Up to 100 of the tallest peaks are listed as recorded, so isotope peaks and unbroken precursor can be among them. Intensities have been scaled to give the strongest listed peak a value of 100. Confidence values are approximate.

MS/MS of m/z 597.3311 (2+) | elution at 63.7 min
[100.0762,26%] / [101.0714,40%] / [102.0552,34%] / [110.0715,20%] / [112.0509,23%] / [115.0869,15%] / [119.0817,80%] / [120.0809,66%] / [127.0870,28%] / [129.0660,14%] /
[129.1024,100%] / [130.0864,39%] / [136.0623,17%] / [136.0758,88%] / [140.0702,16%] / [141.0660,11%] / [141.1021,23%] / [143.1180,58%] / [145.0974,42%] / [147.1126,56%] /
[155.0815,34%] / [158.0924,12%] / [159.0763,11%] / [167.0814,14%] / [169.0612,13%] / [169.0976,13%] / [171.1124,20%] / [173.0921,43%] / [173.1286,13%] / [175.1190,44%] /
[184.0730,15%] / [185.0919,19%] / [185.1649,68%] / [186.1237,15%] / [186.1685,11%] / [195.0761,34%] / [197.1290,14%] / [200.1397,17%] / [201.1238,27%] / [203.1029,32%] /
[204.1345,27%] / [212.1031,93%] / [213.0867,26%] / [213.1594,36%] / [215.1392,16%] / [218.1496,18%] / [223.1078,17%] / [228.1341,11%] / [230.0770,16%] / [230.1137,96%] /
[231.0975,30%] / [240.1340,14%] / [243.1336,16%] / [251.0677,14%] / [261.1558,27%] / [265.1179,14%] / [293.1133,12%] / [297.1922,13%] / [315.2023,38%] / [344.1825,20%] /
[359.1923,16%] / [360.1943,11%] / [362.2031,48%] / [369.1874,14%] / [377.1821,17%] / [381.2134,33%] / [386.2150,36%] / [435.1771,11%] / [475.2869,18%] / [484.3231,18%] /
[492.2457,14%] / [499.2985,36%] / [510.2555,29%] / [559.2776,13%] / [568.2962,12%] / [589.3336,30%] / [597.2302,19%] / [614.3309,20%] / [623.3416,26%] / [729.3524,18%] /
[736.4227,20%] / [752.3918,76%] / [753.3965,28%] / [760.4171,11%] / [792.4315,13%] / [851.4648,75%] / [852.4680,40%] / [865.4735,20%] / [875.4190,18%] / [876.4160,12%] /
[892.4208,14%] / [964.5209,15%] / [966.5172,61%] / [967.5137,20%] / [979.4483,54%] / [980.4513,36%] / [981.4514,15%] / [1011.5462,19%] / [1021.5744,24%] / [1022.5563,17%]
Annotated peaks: 129.1024 = y1-H2O, 230.1137 = b3, 212.1031 = b3-H2O, 136.0758 = imm Y, 752.3918 = y7, 851.4648 = y8, 147.1126 = y1, 362.2031 = y4, 173.0921 = b2, 145.0974 = a2, 852.4680 = y8 M+1, 130.0864 = y1-NH3, 155.0815 = b2-H2O, 589.3336 = y6, 753.3965 = y7 M+1, 204.1345 = y2, 261.1558 = y3, 1021.5744 = y10, 475.2869 = y5, 377.1821 = int. VYN, 186.1237 = y2-H2O, 492.2457 = int. YNIT
First choice: ATGIVYNITGGK (confidence 99%)
PTMs: none | Formula: C53H88N14O17 | Calculated mass: 1192.6452 Da | Precursor mass error: +2.1 ppm | Intensity explained: 36% | Bond coverage: 10 of 11 | Observed mass: 1192.648 Da | Order taken from the database: A1-T2
Probably co-isolated: TQTELLEYAK (2+), giving 218.1496 = y2, 381.2134 = y3, 510.2555 = y4, 623.3416 = y5, 736.4227 = y6, 966.5172 = y8

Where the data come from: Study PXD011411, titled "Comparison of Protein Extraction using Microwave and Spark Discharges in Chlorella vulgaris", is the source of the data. Derived from Chlorella vulgaris. The sample: material: whole cells; treatment: spark discharge; extract: pellet; time: directly processed. Enzymatic digestion was performed using trypsin. Note that the data were acquired on Q Exactive with HCD fragmentation.